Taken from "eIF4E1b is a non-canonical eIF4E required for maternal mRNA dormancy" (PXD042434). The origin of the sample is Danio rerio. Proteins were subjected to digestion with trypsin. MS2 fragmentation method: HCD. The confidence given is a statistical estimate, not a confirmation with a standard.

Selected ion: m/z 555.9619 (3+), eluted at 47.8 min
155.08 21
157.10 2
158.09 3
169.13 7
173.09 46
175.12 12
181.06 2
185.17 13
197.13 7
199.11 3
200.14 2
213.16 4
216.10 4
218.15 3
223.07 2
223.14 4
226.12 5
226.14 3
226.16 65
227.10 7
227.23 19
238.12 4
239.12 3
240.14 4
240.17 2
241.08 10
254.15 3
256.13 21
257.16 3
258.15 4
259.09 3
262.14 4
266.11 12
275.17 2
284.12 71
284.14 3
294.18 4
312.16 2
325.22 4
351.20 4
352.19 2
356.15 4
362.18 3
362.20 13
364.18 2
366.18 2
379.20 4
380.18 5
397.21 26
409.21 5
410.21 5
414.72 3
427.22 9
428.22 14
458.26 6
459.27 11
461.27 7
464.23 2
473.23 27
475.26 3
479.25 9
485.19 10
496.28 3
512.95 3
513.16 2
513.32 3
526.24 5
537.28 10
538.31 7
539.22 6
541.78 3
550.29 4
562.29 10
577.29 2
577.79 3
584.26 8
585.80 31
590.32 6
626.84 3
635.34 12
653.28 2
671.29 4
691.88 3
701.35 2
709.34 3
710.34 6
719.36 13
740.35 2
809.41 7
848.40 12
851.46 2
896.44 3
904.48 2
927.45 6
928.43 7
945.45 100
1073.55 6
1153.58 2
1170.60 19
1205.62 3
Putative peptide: (+26)-EQIVPKPEEEVSQK - favoured
Precursor neutral mass: 1664.864 Da
Ion assignments:
- 945.45: y8
- 284.12: b2
- 226.16: internal PK
- 173.09: y3-NH3++
- 585.80: y10++
- 473.23: y8++
- 397.21: b3
- 256.13: a2
- 1170.60: y10
- 362.20: y3
- 719.36: y6
- 185.17: internal IV-CO
- 635.34: y11++
- 266.11: b2-H2O
- 848.40: y7
- 241.08: internal EE-H2O
- 537.28: y9++
- 485.19: internal PEEE
- 479.25: b4-NH3
- 584.26: internal PEEEV
- 169.13: internal VP-CO
- 461.27: y4
- 197.13: internal VP
- 928.43: y8-NH3
- 227.10: internal PE
- 590.32: y5
- 1073.55: y9
- 927.45: y8-H2O
- 710.34: internal PKPEEE
- 380.18: b3-NH3
- 213.16: internal IV
- 258.15: y2-NH3
- 356.15: internal PEE
- 550.29: precursor-NH3+++
- 325.22: internal VPK
- 671.29: internal PEEEVS
- 379.20: b3-H2O
- 216.10: internal SQ
- 496.28: b4
- 257.16: y2-H2O
- 199.11: internal PE-CO
- 577.79: y10-NH3++ iso1
- 259.09: internal EE
- 1205.62: b10
- 691.88: y12++
- 577.29: y10-NH3++
- 701.35: y6-H2O
- 464.23: y8-H2O++
- 275.17: y2
- 1153.58: y10-NH3